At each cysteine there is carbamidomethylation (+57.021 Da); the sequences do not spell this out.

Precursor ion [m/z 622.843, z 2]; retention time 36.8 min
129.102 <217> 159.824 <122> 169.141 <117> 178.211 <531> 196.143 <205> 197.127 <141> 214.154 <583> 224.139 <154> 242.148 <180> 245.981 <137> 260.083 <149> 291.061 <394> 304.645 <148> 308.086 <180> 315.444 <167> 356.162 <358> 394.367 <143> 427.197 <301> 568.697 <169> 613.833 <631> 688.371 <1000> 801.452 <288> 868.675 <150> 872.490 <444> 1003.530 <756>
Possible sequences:
  QIMALGITNQR (confidence 90%)
Modified residues: none
Cleavages seen: 4 of 10
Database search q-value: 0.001
Taxon: Mycolicibacterium smegmatis
Precursor neutral mass: 1243.671 Da
Order not fixed by the main ion series: Q1-I2, G6-R11
Assignments:
| m/z | ion |
|---|---|
| 688.37 | y6 |
| 801.45 | y7 |
| 872.49 | y8 |
| 1003.53 | y9 |
| 242.15 | b2 |
| 224.14 | b2-H2O |
| 356.16 | b3-NH3 |
| 427.20 | b4-NH3 |
| 214.15 | a2 |
| 613.83 | p-H2O++ |

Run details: Taxon: Mycolicibacterium smegmatis. The sample: material: cells; genotype: CarD-FLAG; treatment: anhydrotetracycline induction; dose: 1 ng/mL anhydrotetracycline; time: stationary phase (24 h); medium: Middlebrook 7H9 with 0.2% glycerol and 0.05% Tween 80; extract: anti-FLAG immunoprecipitation eluate. The peptides come from proteins digested with trypsin. Acquisition: HCD on Orbitrap Fusion Lumos.